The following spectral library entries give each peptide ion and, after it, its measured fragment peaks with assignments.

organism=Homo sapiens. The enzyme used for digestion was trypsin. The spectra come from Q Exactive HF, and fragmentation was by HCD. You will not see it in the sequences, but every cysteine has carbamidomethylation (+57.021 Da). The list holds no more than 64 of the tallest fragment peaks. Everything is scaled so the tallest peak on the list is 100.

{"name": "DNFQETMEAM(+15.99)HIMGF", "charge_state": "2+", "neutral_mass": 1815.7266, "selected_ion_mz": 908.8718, "peaks": [[101.07, 7, "Q immonium"], [104.05, 7, "M immonium"], [110.07, 18, "H immonium"], [120.08, 53, "F immonium"], [136.08, 36], [159.09, 7], [165.10, 9], [166.09, 14, "y1"], [175.12, 6], [183.15, 16], [185.06, 8], [185.09, 5], [189.07, 6, "int(MG)"], [197.13, 9], [202.08, 10, "a2"], [203.10, 14], [211.14, 10], [212.07, 9, "b2-H2O"], [213.05, 8, "b2-NH3"], [213.09, 5], [223.11, 14, "y2"], [223.16, 5, "int(HI-CO)"], [230.08, 100, "b2"], [235.12, 5], [251.15, 9, "int(HI)"], [258.11, 12, "int(QE)"], [259.11, 5], [276.13, 28, "int(FQ)"], [279.10, 5], [293.11, 5], [298.18, 6], [332.12, 11], [349.15, 6, "a3"], [354.15, 6, "y3"], [356.14, 5], [359.13, 6, "b3-H2O"], [360.12, 9, "b3-NH3"], [377.15, 27, "b3"], [394.17, 7], [398.18, 6, "int(M(+15.99)HI)"], [405.17, 7, "int(FQE)"], [408.14, 7], [469.22, 8, "int(AM(+15.99)HI)"], [475.22, 5], [485.18, 5, "int(EAM(+15.99)H)"], [488.18, 7, "b4-NH3"], [505.20, 6, "b4"], [598.27, 7], [604.29, 14, "y5"], [616.22, 5], [617.22, 5, "b5-NH3"], [634.25, 7, "b5"], [650.33, 5], [717.27, 7], [729.31, 8], [822.36, 5, "y7"], [830.34, 7], [893.46, 5], [951.41, 6, "y8"], [959.39, 6], [1082.44, 5, "y9"], [1119.50, 5, "y10-CH4SO"], [1183.49, 7, "y10"], [1298.67, 8]]}
Probability correct: 98%